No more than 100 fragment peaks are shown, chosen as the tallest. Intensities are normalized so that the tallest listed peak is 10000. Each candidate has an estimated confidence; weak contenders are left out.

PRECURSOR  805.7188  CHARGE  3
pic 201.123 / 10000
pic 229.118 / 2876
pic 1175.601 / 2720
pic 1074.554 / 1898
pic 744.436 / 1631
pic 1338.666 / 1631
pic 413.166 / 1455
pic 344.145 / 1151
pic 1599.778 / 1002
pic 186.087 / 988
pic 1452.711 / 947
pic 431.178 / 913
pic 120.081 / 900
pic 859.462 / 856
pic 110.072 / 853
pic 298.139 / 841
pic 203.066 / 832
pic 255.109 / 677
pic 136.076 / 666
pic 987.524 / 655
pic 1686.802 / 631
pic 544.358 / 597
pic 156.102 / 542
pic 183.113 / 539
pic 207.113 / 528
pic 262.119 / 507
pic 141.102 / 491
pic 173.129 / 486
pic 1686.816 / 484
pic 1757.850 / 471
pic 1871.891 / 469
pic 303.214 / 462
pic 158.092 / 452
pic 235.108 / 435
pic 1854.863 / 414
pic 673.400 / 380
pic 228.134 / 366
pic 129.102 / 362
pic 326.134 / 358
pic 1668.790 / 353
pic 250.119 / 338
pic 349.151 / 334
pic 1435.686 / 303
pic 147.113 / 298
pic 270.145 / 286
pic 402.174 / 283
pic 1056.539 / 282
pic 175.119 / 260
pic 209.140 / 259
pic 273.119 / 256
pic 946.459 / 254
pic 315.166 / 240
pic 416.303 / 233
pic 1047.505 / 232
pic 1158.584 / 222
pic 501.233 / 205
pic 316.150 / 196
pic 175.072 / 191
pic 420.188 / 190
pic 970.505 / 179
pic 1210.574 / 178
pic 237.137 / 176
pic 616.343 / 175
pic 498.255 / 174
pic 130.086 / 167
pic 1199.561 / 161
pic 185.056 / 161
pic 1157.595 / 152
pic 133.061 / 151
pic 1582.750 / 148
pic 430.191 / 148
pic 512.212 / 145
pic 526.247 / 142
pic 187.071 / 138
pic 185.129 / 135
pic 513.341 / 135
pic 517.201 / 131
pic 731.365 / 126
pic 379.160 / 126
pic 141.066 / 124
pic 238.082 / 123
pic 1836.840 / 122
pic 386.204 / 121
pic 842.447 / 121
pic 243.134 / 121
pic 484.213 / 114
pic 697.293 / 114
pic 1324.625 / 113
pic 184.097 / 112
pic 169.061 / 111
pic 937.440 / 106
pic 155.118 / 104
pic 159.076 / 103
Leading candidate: DIDSINASFNYTSQDAEQLRK
Conf.: 0.99
Lower-ranked matches: none
Chemical formula: C102H159N29O39
Monoisotopic mass: 2414.1350 Da
Intensity explained: 82%
Fragment annotation: 120.081 (imm. F), 129.102 (y1-H2O), 130.086 (y1-NH3), 136.076 (imm. Y), 141.066 (internal-AS-H2O), 147.113 (y1), 158.092 (internal-NA-CO), 159.076 (internal-AS), 175.072 (internal-DS-CO), 185.056 (internal-DS-H2O), 186.087 (internal-NA), 187.071 (internal-DA), 201.123 (a2), 203.066 (internal-DS), 207.113 (internal-SF-CO), 228.134 (internal-IN), 229.118 (b2), 235.108 (internal-SF), 255.109 (internal-NAS-H2O), 262.119 (internal-FN), 273.119 (internal-NAS), 303.214 (y2), 315.166 (internal-SIN), 316.150 (a3), 326.134 (b3-H2O), 344.145 (b3), 349.151 (internal-SFN), 379.160 (internal-NYT), 386.204 (internal-SINA), 413.166 (b4-H2O), 420.188 (internal-NASF), 430.191 (internal-DSIN), 431.178 (b4), 512.212 (internal-SFNY), 526.247 (b5-H2O), 544.358 (y4), 673.400 (y5), 744.436 (y6), 859.462 (y7), 970.505 (y8-NH3), 987.524 (y8), 1056.539 (y9-H2O), 1074.554 (y9), 1157.595 (y10-H2O), 1158.584 (y10-NH3), 1175.601 (y10), 1338.666 (y11), 1435.686 (y12-NH3), 1452.711 (y12), 1582.750 (y13-NH3), 1599.778 (y13), 1668.790 (y14-H2O), 1686.802 (y14), 1757.850 (y15), 1854.863 (y16-NH3), 1871.891 (y16)

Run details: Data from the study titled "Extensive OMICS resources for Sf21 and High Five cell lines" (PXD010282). The study covers Spodoptera frugiperda and Trichoplusia ni. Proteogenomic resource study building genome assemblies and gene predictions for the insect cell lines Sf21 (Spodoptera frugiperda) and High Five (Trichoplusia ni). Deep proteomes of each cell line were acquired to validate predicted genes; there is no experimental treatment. The protease used was trypsin. Where isotope peaks gave a fragment's charge, it was converted to its singly charged m/z.